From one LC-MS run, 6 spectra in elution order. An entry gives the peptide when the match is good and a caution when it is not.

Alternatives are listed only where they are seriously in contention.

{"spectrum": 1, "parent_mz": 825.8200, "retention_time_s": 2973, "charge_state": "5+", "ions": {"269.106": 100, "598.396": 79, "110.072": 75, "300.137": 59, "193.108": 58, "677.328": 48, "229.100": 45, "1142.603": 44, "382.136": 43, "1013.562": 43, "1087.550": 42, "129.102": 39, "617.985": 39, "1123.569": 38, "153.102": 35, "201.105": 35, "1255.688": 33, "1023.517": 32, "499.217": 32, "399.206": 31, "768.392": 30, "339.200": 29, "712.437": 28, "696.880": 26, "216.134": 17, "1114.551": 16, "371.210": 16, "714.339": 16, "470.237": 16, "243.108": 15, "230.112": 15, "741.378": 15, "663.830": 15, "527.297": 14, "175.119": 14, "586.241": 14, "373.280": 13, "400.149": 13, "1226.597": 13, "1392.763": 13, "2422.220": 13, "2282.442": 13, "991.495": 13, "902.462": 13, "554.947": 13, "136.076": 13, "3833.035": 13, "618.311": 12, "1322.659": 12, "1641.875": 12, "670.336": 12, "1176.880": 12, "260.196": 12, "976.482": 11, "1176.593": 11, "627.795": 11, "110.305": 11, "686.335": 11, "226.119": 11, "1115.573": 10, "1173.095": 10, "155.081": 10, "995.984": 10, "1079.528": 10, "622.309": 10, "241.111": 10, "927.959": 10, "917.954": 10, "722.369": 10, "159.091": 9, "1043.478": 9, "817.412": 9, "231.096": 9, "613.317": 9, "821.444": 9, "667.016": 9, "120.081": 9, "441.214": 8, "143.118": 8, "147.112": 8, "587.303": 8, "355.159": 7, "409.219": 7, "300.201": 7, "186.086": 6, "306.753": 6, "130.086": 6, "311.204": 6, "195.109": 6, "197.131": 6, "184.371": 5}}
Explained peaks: 147.11 [y1 +K] | 260.20 [y2 +I] | 373.28 [y3 +L] | 598.40 [y6 +PGA] | 712.44 [y7 +N] | 1013.56 [y10 +ATE] | 1142.60 [y11 +E] | 1255.69 [y12 +L] | 1392.76 [y13 +H] | 696.88 [y13²⁺] | 902.46 [y16²⁺ +YTF] | 1023.52 [y18²⁺ +NQ] | 1087.55 [y20²⁺ +GA] | 269.11 [b2 +HM] | 400.15 [b3 +M] | 499.22 [b4 +V] | 586.24 [b5 +S] | 714.34 [b6 +K] | 627.80 [b10²⁺] | 677.33 [b11²⁺ +V] | 741.38 [b12²⁺ +K] | 129.10 [y1-H2O] | 130.09 [y1-NH3] | 1114.55 [y21-NH3²⁺] | 382.14 [b3-H2O] | 995.98 [b18-NH3²⁺] | 241.11 [a2] | 155.08 [int(PG)] | 186.09 [int(AN)] | 201.11 [int(PM-CO)] | 216.13 [int(SK)] | 226.12 [int(PGA)] | 229.10 [int(PM)] | 231.10 [int(TE)] | 243.11 [int(NQ)] | 300.14 [int(PMA)] | 339.20 [int(PGAL)] | 355.16 [int(PEQ)] | 399.21 [int(PMAV)] | 110.07 [imm. H] | 120.08 [imm. F] | 136.08 [imm. Y] | 159.09 [imm. W]
Top hit: HMMVSKPEQWVKPMAVAGANQYTFHLEATENPGALIK selected as M+1
Certainty: probable, 85%
Calculated mass: 4123.0482 Da
Source protein: Ribulose-phosphate 3-epimerase (RPE, Q96AT9)
Precursor neutral mass: 4124.064 Da (M+1 peak)

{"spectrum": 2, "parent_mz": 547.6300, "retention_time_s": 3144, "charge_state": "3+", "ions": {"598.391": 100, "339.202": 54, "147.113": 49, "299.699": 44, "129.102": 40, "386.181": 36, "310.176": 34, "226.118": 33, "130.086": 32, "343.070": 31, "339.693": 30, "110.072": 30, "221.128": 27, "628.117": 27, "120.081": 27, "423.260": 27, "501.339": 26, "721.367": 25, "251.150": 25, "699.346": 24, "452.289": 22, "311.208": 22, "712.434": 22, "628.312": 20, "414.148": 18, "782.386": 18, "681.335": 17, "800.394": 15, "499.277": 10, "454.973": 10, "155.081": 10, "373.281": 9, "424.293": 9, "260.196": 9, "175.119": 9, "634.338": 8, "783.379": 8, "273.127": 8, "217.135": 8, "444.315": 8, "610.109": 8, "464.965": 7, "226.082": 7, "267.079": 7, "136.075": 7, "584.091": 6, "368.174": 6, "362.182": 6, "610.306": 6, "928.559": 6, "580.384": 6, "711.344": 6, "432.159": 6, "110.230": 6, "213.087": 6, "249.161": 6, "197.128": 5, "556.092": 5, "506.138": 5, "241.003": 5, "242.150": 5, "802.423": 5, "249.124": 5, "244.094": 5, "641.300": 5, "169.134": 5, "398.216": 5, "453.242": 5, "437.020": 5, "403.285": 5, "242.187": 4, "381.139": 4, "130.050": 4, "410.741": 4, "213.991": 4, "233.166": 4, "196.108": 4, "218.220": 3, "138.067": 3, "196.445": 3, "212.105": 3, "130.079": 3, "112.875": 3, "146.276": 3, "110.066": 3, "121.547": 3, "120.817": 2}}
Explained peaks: 147.11 [y1 +K] | 260.20 [y2 +I] | 373.28 [y3 +L] | 444.32 [y4 +A] | 501.34 [y5 +G] | 598.39 [y6 +P] | 299.70 [y6²⁺] | 712.43 [y7 +N] | 249.12 [b2 +TF] | 386.18 [b3 +H] | 628.31 [b5 +LE] | 699.35 [b6 +A] | 800.39 [b7 +T] | 129.10 [y1-H2O] | 130.09 [y1-NH3] | 242.19 [y2-H2O] | 368.17 [b3-H2O] | 681.34 [b6-H2O] | 782.39 [b7-H2O] | 221.13 [a2] | 155.08 [int(PG)] | 226.08 [int(EN-H2O)] | 226.12 [int(PGA)] | 242.15 [int(GAL)] | 244.09 [int(EN)] | 251.15 [int(HL)] | 339.20 [int(PGAL)] | 398.22 [int(FHL)] | 452.29 [int(PGALI)] | 110.07 [imm. H] | 120.08 [imm. F]
Top hit: TFHLEATENPGALIK
Certainty: probable, 90%
Calculated mass: 1639.8570 Da
Error: +6.8 ppm
Source protein: Ribulose-phosphate 3-epimerase (RPE, Q96AT9)
Precursor neutral mass: 1639.868 Da

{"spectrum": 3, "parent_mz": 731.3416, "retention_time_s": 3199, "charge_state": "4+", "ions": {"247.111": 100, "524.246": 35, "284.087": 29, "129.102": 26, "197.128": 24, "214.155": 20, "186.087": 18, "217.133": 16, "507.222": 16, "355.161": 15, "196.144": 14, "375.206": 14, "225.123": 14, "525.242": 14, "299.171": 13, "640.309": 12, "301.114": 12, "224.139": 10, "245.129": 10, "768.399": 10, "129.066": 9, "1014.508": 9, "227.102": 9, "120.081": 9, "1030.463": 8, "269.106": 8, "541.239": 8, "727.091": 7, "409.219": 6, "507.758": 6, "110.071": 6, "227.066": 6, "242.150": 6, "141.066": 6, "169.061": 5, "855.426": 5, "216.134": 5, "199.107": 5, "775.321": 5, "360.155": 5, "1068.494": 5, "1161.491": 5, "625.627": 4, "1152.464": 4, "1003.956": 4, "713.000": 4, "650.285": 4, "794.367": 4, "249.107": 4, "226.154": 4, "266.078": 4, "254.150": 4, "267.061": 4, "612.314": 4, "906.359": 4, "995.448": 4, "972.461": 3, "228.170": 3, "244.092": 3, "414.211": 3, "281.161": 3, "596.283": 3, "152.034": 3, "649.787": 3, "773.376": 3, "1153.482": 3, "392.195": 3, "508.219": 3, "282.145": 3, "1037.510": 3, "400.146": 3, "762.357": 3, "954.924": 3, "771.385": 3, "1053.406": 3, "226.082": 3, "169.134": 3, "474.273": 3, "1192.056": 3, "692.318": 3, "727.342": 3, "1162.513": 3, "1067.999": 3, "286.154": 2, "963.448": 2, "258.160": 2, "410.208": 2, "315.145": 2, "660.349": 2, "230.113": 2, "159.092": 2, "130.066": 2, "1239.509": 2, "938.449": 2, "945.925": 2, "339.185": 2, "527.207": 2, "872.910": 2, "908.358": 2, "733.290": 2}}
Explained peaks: 247.11 [y2 +PM] | 375.21 [y3 +K] | 474.27 [y4 +V] | 660.35 [y5 +W] | 1014.51 [y8 +PEQ] | 507.76 [y8²⁺] | 625.63 [y15³⁺] | 995.45 [y16²⁺ +D] | 713.00 [y17³⁺ +F] | 794.37 [y19³⁺ +PF] | 242.15 [b2 +QL] | 299.17 [b3 +G] | 954.92 [b16²⁺] | 771.39 [y6-NH3] | 224.14 [b2-H2O] | 225.12 [b2-NH3] | 281.16 [b3-H2O] | 282.15 [b3-NH3] | 409.22 [b4-H2O] | 410.21 [b4-NH3] | 524.25 [b5-H2O] | 1030.46 [b9-H2O] | 1161.49 [b10-H2O] | 649.79 [b11-H2O²⁺] | 945.93 [b16-H2O²⁺] | 214.16 [a2] | 727.09 [prec-NH3⁴⁺] | 186.09 [int(GQ)] | 199.11 [int(PE-CO)] | 216.13 [int(SK)] | 217.13 [int(PF-CO)] | 226.15 [int(KP)] | 227.10 [int(PE)] | 228.17 [int(VK)] | 244.09 [int(QD)] | 245.13 [int(PF)] | 258.16 [int(WV-CO)] | 269.11 [int(MH)] | 286.15 [int(WV)] | 301.11 [int(GQD)] | 315.15 [int(QW)] | 355.16 [int(PEQ)] | 360.16 [int(DPF)] | 392.20 [int(PFF)] | 400.15 [int(MHM)] | 414.21 [int(QWV)] | 507.22 [int(DPFF)] | 541.24 [int(PEQW)] | 640.31 [int(PEQWV)] | 768.40 [int(PEQWVK)] | 775.32 [int(PFFDMH)] | 110.07 [imm. H] | 120.08 [imm. F] | 159.09 [imm. W] | 650.29 [b11-H2O²⁺ 13C] | 727.34 [prec-NH3⁴⁺ 13C]
Top hit: QLGQDPFFDMHMM[Oxidation]VSKPEQWVKPM
Certainty: possible, 45%
Alternatives: QLGQDPFFDMHM[Oxidation]MVSKPEQWVKPM [unlikely, 30%]; QLGQDPFFDM[Oxidation]HMMVSKPEQWVKPM [unlikely, 15%]
Too few site-determining ions to place the modification firmly.
Precursor neutral mass: 2921.337 Da

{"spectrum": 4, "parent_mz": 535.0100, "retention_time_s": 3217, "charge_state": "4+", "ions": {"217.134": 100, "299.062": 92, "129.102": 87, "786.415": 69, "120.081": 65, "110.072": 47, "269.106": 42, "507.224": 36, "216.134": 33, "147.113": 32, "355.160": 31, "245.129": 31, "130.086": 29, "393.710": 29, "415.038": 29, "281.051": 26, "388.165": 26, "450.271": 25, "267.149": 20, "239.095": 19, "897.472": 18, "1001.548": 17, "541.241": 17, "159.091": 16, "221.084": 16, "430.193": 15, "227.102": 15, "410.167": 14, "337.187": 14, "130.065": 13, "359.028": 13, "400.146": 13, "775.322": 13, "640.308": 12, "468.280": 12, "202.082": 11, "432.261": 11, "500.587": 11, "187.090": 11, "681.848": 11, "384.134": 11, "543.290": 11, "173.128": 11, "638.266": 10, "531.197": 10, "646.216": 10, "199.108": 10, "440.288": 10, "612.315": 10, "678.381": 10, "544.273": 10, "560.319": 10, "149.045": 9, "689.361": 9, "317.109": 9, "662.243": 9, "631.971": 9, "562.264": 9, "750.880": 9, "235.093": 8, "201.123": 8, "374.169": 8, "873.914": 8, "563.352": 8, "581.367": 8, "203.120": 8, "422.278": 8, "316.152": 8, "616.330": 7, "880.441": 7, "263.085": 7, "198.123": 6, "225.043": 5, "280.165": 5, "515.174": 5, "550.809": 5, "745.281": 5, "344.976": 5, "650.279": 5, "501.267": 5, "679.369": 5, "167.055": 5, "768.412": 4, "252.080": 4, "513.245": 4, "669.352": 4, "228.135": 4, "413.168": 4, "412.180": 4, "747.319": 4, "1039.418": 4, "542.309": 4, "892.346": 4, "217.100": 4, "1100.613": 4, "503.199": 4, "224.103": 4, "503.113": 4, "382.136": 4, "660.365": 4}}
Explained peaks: 147.11 [y1 +K] | 432.26 [y3 +WV] | 560.32 [y4 +Q] | 689.36 [y5 +E] | 786.42 [y6 +P] | 393.71 [y6²⁺] | 1001.55 [y8 +SK] | 1100.61 [y9 +V] | 550.81 [y9²⁺] | 616.33 [y10²⁺ +M] | 681.85 [y11²⁺ +M] | 500.59 [y12³⁺ +H] | 544.27 [y13³⁺ +M] | 245.13 [b2 +PF] | 507.22 [b4 +FD] | 638.27 [b5 +M] | 775.32 [b6 +H] | 388.17 [b6²⁺] | 129.10 [y1-H2O] | 130.09 [y1-NH3] | 542.31 [y4-H2O] | 543.29 [y4-NH3] | 768.41 [y6-H2O] | 217.13 [a2] | 198.12 [int(SK-H2O)] | 199.11 [int(PE-CO)] | 216.13 [int(SK)] | 227.10 [int(PE)] | 269.11 [int(MH)] | 355.16 [int(PEQ)] | 384.13 [int(DMH)] | 400.15 [int(MHM)] | 515.17 [int(DMHM)] | 541.24 [int(PEQW)] | 640.31 [int(PEQWV)] | 110.07 [imm. H] | 120.08 [imm. F] | 159.09 [imm. W]
Top hit: PFFDMHMMVSKPEQWVK
Certainty: probable, 90%
Calculated mass: 2135.9995 Da
Error: +5.3 ppm
Precursor neutral mass: 2136.011 Da

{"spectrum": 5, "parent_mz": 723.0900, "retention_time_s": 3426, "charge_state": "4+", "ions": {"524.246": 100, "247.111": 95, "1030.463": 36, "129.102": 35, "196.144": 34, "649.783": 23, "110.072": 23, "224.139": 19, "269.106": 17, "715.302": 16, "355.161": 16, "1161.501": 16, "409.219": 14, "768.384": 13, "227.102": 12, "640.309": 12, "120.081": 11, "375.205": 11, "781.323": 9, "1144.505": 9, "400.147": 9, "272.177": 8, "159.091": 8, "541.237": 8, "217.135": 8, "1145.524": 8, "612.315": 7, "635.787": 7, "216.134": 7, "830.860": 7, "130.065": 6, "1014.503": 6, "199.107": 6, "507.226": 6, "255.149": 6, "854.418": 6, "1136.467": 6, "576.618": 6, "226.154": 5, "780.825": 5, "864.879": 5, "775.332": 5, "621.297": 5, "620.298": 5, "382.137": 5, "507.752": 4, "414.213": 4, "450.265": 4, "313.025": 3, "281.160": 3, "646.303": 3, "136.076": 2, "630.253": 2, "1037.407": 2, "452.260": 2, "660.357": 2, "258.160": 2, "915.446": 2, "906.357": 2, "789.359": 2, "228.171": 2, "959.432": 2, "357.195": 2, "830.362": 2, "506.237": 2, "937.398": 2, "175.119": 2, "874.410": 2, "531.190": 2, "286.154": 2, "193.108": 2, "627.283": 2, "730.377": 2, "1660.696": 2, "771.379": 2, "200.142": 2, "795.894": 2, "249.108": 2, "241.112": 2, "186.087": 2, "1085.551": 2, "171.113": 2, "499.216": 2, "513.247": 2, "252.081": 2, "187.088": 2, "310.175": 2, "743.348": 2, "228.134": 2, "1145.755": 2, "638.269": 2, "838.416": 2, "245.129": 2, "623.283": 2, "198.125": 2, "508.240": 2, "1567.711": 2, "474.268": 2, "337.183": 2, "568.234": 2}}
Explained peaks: 247.11 [y2 +PM] | 375.21 [y3 +K] | 474.27 [y4 +V] | 660.36 [y5 +W] | 1014.50 [y8 +PEQ] | 507.75 [y8²⁺] | 730.38 [y12²⁺] | 795.89 [y13²⁺ +M] | 576.62 [y14³⁺ +H] | 620.30 [y15³⁺ +M] | 781.32 [b13²⁺] | 1660.70 [b14 +V] | 830.86 [b14²⁺] | 357.20 [y3-H2O] | 771.38 [y6-NH3] | 507.23 [b5-H2O] | 355.16 [int(PEQ)] | 400.15 [int(MHM)] | 414.21 [int(QWV)] | 499.22 [int(HMMV)] | 531.19 [int(MHMM)] | 541.24 [int(PEQW)] | 640.31 [int(PEQWV)] | 110.07 [imm. H] | 120.08 [imm. F] | 159.09 [imm. W]
Top hit: [Gln->pyro-Glu]-QLGQDPFFDMHMMVSKPEQWVKPM
Certainty: probable, 90%
Calculated mass: 2888.3158 Da
Error: +5.2 ppm
Precursor neutral mass: 2888.331 Da

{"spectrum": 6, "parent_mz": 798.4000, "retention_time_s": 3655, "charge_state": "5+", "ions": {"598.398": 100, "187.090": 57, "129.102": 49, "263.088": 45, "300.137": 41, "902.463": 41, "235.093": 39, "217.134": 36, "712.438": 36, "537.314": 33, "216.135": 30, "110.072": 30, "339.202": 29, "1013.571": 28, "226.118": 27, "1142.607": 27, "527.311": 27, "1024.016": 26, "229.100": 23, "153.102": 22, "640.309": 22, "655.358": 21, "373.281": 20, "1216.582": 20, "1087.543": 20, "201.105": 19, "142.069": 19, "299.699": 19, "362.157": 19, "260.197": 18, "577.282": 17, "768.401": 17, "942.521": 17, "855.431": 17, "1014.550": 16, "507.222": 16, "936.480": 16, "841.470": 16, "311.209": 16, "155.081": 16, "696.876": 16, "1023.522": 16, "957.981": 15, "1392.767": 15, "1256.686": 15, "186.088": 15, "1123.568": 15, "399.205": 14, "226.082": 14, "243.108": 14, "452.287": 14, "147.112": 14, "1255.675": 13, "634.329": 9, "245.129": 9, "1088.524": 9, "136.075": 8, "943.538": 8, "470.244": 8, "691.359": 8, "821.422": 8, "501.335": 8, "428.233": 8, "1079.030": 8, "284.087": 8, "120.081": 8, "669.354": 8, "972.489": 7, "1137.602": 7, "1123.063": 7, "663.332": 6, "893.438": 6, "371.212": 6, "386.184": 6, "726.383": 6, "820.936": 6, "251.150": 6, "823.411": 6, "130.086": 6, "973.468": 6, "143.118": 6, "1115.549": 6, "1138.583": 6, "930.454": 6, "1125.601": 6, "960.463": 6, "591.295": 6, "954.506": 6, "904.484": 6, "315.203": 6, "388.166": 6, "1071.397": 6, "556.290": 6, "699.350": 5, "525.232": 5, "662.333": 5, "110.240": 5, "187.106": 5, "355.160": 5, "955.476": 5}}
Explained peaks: 147.11 [y1 +K] | 260.20 [y2 +I] | 373.28 [y3 +L] | 501.34 [y5 +GA] | 598.40 [y6 +P] | 299.70 [y6²⁺] | 712.44 [y7 +N] | 841.47 [y8 +E] | 942.52 [y9 +T] | 1013.57 [y10 +A] | 1142.61 [y11 +E] | 1255.68 [y12 +L] | 696.88 [y13²⁺ +H] | 820.94 [y15²⁺ +TF] | 902.46 [y16²⁺ +Y] | 1023.52 [y18²⁺ +NQ] | 1087.54 [y20²⁺ +GA] | 1123.06 [y21²⁺ +A] | 263.09 [b2 +MM] | 362.16 [b3 +V] | 577.28 [b5 +SK] | 1216.58 [b10] | 129.10 [y1-H2O] | 130.09 [y1-NH3] | 957.98 [y17-NH3²⁺] | 1079.03 [y20-NH3²⁺] | 235.09 [a2] | 155.08 [int(PG)] | 186.09 [int(AN)] | 187.11 [int(VS)] | 201.11 [int(PM-CO)] | 216.14 [int(SK)] | 226.12 [int(PGA)] | 229.10 [int(PM)] | 243.11 [int(NQ)] | 251.15 [int(HL)] | 300.14 [int(PMA)] | 315.20 [int(VSK)] | 339.20 [int(PGAL)] | 355.16 [int(PEQ)] | 386.18 [int(TFH)] | 399.21 [int(PMAV)] | 428.23 [int(KPMA)] | 452.29 [int(PGALI)] | 470.24 [int(PMAVA)] | 507.22 [int(NQYT)] | 640.31 [int(PEQWV)] | 768.40 [int(PEQWVK)] | 110.07 [imm. H] | 120.08 [imm. F] | 136.08 [imm. Y] | 1024.02 [y18²⁺ 13C] | 1123.57 [y21²⁺ 13C] | 1256.69 [y12 13C]
Top hit: MMVSKPEQWVKPMAVAGANQYTFHLEATENPGALIK selected as M+1
Certainty: possible, 60%
Alternatives: MMVSKPEQ[Deamidated]WVKPMAVAGANQYTFHLEATENPGALIK [unlikely, 15%]; MMVSKPEQWVKPMAVAGAN[Deamidated]QYTFHLEATENPGALIK [unlikely, 10%]; MMVSKPEQWVKPMAVAGANQ[Deamidated]YTFHLEATENPGALIK [unlikely, 5%]
Source protein: Ribulose-phosphate 3-epimerase (RPE, Q96AT9)
Precursor neutral mass: 3986.964 Da (M+1 peak)

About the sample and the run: Material from Homo sapiens was analysed. The fragments were produced by HCD.